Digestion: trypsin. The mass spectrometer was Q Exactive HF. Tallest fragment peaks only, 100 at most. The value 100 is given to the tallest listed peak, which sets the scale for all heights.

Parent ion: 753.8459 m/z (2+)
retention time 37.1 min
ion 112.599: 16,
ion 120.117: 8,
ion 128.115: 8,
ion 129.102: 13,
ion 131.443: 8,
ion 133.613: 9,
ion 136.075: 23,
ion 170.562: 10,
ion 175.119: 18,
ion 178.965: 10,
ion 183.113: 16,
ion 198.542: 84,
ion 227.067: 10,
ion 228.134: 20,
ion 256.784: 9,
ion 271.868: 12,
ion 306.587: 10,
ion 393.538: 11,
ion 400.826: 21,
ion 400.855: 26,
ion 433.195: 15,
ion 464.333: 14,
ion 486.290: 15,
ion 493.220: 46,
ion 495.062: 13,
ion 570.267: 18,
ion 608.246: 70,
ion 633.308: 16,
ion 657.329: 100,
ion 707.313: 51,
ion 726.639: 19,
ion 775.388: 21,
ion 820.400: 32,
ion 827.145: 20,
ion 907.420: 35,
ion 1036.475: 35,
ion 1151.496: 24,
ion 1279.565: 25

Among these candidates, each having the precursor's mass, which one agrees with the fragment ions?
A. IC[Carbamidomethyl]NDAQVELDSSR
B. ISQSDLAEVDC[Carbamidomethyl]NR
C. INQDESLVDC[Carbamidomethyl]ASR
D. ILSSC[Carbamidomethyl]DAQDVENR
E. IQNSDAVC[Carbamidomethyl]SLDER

Selected: C, INQDESLVDC[Carbamidomethyl]ASR. How many b and y ions match? 1 for A, 1 for B, 9 for C, 1 for D and 2 for E.

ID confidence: 0.99
Explained peaks:
y1 +R	175.119
y4 +C[Carbamidomethyl]AS	493.220
y5 +D	608.246
y6 +V	707.313
y7 +L	820.400
y9 +ES	1036.475
y10 +D	1151.496
y11 +Q	1279.565
b2 +IN	228.134